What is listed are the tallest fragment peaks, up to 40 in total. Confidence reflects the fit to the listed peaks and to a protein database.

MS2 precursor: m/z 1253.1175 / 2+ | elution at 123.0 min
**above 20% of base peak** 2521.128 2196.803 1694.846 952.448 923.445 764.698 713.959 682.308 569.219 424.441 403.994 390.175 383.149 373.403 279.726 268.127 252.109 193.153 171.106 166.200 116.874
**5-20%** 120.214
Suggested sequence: NHMWIFVNALIENPTFDSQTK, probable
Modified residues: none
Share of listed intensity explained: 39%
Bonds covered: 5 of 20
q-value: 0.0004
Protein match: DNA topoisomerase 2-alpha (Top2a, Q01320)
Protein positions: 357-377
Species: Mus musculus
Explained peaks: 252.109 b2; 383.149 b3; 569.219 b4; 682.308 b5; 923.445 y8

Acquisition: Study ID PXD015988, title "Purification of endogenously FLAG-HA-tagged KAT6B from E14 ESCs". Taxonomy: Mus musculus. Conditions of this sample: strain: E14 embryonic stem cells; material: nuclear extract; genotype: endogenous N-terminal FLAG-HA-tagged Kat6b; treatment: FLAG affinity purification, bait KAT6B; extract: anti-FLAG pull-down eluate, in-gel trypsin digest. The peptides result from digestion with trypsin. Instrument = Orbitrap Fusion Lumos; fragmentation = HCD.